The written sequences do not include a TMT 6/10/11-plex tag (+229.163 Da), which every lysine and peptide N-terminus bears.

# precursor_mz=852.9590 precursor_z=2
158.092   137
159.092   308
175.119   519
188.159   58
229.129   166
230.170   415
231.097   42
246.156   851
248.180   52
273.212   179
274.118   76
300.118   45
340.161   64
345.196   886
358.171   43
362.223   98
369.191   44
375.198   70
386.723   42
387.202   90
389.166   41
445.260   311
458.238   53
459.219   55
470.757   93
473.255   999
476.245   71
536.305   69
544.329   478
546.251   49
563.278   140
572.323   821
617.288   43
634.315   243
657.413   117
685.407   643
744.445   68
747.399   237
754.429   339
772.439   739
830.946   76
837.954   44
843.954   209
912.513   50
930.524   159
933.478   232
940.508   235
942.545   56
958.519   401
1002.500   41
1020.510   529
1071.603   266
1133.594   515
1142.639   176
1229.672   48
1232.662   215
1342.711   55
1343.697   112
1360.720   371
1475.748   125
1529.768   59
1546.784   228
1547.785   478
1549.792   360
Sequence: DQVLSWLASTEAR
Reliability: almost certain, 99%
Monoisotopic mass: 1703.9045 Da; Precursor mass error: -0.6 ppm; Explained intensity: 85%; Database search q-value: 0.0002
Marked peaks: 158.092 is y1-17, 159.092 is W immonium, 175.119 is y1, 229.129 is y2-17, 230.170 is cleaved tag, 231.097 is internal-TE, 246.156 is y2, 274.118 is internal-SW, 345.196 is b1, 358.171 is y3-17, 369.191 is internal-LSW-18, 375.198 is y3, 387.202 is internal-LSW, 389.166 is internal-ASTE, 445.260 is a2, 458.238 is y4-18, 459.219 is y4-17, 473.255 is b2, 476.245 is y4, 544.329 is a3, 546.251 is y5-17, 563.278 is y5, 572.323 is b3, 617.288 is y6-17, 634.315 is y6, 657.413 is a4, 685.407 is b4, 744.445 is a5, 747.399 is y7, 754.429 is b5-18, 772.439 is b5, 843.954 is precursor-18(2+), 930.524 is a6, 933.478 is y8, 940.508 is b6-18, 958.519 is b6, 1002.500 is y9-18, 1020.510 is y9, 1071.603 is b7, 1133.594 is y10, 1142.639 is b8, 1229.672 is b9, 1232.662 is y11, 1342.711 is y12-18, 1343.697 is y12-17, 1360.720 is y12

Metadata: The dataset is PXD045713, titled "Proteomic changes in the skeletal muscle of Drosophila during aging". Sample organism: Drosophila melanogaster. Experimental condition: run type: fraction series; strain: w1118; material: thorax (skeletal muscle), male; mixed conditions: age 1 week and 8 weeks; fraction: 2. Proteins were cut into peptides with trypsin. MS/MS on Orbitrap Fusion, fragmentation by HCD.